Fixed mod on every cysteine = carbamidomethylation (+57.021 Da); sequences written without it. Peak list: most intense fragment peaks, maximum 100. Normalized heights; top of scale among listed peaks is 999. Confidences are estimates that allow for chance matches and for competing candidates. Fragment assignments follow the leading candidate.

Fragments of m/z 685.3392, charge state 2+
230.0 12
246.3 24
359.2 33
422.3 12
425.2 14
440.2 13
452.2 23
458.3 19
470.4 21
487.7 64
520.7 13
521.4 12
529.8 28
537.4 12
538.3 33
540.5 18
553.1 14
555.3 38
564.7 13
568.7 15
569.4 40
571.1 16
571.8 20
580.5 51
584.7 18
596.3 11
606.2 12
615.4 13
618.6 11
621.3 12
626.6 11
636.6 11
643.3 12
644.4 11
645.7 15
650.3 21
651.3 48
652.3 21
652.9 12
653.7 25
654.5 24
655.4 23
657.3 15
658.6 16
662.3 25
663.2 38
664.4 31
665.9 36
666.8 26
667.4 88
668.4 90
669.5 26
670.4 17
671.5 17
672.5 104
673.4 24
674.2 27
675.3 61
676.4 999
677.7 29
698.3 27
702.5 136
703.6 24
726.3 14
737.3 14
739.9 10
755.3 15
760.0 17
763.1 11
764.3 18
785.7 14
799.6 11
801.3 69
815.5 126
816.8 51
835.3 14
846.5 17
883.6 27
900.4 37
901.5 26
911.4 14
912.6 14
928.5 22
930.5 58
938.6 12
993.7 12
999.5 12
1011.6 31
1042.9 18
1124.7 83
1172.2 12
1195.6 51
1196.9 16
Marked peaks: y2 +AR = 246.3, y3 +L = 359.2, y6 +GQQ = 672.5, y8 +EE = 930.5, y9++ +Q = 529.8, y10++ +T = 580.5, b5 = 569.4, b6 +E = 698.3, b8 +GQ = 883.6, b9 +Q = 1011.6, b10 +L = 1124.7, b11 +A = 1195.6, y4-NH3 = 470.4, y6-H2O = 654.5, prec-H2O++ = 676.4, y6 13C = 673.4
Peptide call: (-nh3)-QVTQEEGQQLAR (almost certain)
Monoisotopic mass: 1368.6634 Da | Mass error: +0.4 ppm | Cleavages seen: 9 of 11 | Protein match: Ras-related protein R-Ras2 (Rras2, P62071) | Residues: 136-147 | Organism: Mus musculus | Observed mass: 1368.664 Da | Order not fixed by the main ion series: Q1-V2, G7-Q8

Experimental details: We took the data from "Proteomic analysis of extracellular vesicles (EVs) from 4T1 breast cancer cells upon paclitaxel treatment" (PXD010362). The biological source of the sample is Mus musculus. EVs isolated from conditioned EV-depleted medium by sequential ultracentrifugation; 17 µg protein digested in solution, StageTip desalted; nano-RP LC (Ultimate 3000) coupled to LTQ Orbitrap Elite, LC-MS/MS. Sample conditions: strain: 4T1; material: extracellular vesicles; treatment: paclitaxel; time: 72 h; medium: EV-depleted medium with 5% FBS. Acquisition instrument: LTQ Orbitrap Elite. Expect fragment mass errors of up to 0.5 m/z.